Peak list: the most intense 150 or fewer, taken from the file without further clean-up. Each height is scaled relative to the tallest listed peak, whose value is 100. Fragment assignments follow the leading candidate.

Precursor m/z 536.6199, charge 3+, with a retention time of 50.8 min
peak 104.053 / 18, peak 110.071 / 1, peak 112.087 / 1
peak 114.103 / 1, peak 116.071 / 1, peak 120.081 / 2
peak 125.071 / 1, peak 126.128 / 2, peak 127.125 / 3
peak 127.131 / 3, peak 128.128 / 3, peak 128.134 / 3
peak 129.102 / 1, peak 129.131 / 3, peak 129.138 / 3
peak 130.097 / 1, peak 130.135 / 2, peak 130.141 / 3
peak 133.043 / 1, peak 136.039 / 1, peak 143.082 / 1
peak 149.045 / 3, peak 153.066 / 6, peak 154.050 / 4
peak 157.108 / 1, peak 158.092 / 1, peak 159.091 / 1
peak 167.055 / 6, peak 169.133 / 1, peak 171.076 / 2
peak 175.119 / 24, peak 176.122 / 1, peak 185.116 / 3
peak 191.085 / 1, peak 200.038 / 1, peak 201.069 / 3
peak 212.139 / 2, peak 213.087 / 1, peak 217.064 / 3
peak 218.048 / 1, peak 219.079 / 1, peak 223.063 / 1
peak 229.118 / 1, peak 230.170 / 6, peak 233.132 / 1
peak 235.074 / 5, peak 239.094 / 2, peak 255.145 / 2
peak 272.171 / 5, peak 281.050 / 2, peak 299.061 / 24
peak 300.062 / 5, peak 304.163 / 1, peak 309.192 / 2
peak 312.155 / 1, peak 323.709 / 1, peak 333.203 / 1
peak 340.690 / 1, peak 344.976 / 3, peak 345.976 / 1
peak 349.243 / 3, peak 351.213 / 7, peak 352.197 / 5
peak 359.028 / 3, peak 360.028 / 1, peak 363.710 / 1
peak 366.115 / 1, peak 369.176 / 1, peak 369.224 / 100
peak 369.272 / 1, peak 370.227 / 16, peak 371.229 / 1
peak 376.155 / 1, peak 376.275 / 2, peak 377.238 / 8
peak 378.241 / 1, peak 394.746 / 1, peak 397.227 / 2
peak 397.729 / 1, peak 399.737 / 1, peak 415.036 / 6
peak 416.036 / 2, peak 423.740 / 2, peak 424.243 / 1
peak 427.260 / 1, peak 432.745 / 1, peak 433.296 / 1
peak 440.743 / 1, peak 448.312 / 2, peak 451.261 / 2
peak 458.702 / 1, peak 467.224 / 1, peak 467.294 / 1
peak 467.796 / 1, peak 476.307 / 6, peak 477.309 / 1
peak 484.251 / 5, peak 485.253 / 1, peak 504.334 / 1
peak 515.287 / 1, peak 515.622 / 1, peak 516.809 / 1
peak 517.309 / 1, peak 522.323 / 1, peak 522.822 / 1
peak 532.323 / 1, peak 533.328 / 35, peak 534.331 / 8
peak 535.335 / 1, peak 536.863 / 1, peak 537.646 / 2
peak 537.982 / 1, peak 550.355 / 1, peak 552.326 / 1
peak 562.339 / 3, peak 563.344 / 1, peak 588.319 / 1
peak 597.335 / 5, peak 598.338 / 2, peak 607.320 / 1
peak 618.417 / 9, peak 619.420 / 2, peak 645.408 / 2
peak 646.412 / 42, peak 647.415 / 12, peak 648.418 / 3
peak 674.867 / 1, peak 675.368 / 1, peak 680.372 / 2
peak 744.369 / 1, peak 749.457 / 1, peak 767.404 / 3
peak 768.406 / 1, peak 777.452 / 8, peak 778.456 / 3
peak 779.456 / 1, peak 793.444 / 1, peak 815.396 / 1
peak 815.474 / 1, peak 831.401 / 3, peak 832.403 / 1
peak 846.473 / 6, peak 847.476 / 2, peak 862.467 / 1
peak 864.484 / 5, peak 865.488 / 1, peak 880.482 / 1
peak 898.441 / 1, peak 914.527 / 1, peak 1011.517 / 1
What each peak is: 369.224 y3; 646.412 b4; 533.328 b3; 175.119 y1; 104.053 imm M; 370.227 y3 M+1; 647.415 b4 M+1; 618.417 a4; 777.452 b5; 377.238 b1; 534.331 b3 M+1; 351.213 y3-H2O; 230.170 whole tag; 846.473 b6-H2O; 476.307 b2; 597.335 y5; 352.197 y3-NH3; 864.484 b6; 272.171 y2; 484.251 y4; 235.074 internal-SM[Oxidation]; 201.069 internal-MS-H2O; 767.404 y7-CH4SO; 778.456 b5 M+1; 128.128 reporter; 185.116 y3^2; 130.141 reporter; 128.134 reporter; 129.131 reporter; 127.125 reporter; 217.064 internal-SM[Oxidation]-H2O; 127.131 reporter; 349.243 a1; 648.418 b4 M+2; 129.138 reporter; 831.401 y7; 130.135 reporter; 619.420 a4 M+1; 847.476 b6-H2O M+1; 126.128 reporter; 120.081 imm F; 255.145 y2-NH3; 680.372 y6-CH4SO; 598.338 y5 M+1; 448.312 a2; 865.488 b6 M+1; 1011.517 b7; 371.229 y3 M+2; 158.092 y1-NH3; 515.287 p-CH4SO^3; 485.253 y4 M+1; 176.122 y1 M+1; 219.079 internal-MS; 749.457 a5; 477.309 b2 M+1; 768.406 y7-CH4SO M+1; 535.335 b3 M+2; 213.087 internal-DP; 229.118 internal-ID; 378.241 b1 M+1; 112.087 imm R-NH3; 744.369 y6; 191.085 internal-MS-CO; 779.456 b5 M+2; 467.224 y4-NH3; 515.622 p-CH4SO^3 M+1; 376.155 internal-M[Oxidation]ID; 366.115 internal-MSM[Oxidation]; 832.403 y7 M+1; 157.108 y1-H2O; 898.441 y8-CH4SO
Shortlist: {"[TMT6plex]-FVGLMSM[Oxidation]IDPPR": 0.99}
Modified residues: a TMT 6/10/11-plex tag on the N-terminus and oxidation on M7 | Theoretical neutral mass: 1606.8414 Da | Explained intensity: 75% | Observed mass: 1606.838 Da | Order taken from the database: none

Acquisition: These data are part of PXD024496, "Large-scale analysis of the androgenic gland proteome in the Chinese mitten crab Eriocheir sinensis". Sampled organism(s): Eriocheir sinensis. Conditions of this sample: material: androgenic gland. Proteins were proteolysed with trypsin. For these measurements the instrument was Q Exactive HF and fragmentation was done by HCD.